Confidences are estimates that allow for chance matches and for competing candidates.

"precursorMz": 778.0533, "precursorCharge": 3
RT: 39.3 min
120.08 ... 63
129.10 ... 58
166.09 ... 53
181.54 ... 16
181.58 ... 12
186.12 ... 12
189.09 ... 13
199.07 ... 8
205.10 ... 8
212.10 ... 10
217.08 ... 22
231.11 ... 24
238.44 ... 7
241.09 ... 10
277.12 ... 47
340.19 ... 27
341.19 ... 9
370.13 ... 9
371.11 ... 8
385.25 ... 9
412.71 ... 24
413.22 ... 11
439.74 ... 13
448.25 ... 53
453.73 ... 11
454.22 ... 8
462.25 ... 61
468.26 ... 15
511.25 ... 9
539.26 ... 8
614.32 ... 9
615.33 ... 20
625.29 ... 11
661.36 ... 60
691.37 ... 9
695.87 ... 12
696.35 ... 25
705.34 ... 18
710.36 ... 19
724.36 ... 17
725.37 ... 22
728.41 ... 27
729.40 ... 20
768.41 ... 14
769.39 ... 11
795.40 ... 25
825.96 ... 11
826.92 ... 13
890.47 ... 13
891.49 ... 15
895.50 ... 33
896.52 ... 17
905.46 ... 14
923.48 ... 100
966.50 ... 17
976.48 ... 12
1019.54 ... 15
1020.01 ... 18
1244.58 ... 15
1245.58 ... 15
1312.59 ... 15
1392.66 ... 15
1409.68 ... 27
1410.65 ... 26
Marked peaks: 166.09 = y(1) +F | 1312.59 = y(12) | 1409.68 = y(13) +P | 705.34 = y(13)^2 | 385.25 = b(4) | 412.71 = b(9)^2 | 923.48 = b(10) +V | 462.25 = b(10)^2 | 695.87 = b(15)^2 | 769.39 = b(16)^2 +F | 825.96 = b(17)^2 +I | 890.47 = b(18)^2 +E | 277.12 = y(2)-18 | 1392.66 = y(13)-17 | 120.08 = b(3)-18^2 | 905.46 = b(10)-18 | 453.73 = b(10)-17^2 | 895.50 = a(10) | 212.10 = PGG internal | 340.19 = PGGK internal | 454.22 = KGMH internal | 615.33 = PGGKQF internal
Peptide candidates:
  KAGKGMHGGVPGGKQFIENGSEF (90%)
Molecular formula: C102H158N30O31S
Calculated mass: 2331.1430 Da
Mass error: -2.1 ppm
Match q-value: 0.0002
Observed mass: 2331.138 Da
Order taken from the database: K1-K4, G5-G9, G12-Q15, N19-E22

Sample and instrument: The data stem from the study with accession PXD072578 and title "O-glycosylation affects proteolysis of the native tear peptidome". Sampled organism(s): Homo sapiens. Sample conditions: material: tear fluid; extract: endogenous peptides (10 kDa filtrate). These peptides were analyzed without prior protease digestion. Which instrument and fragmentation? Orbitrap Eclipse and HCD.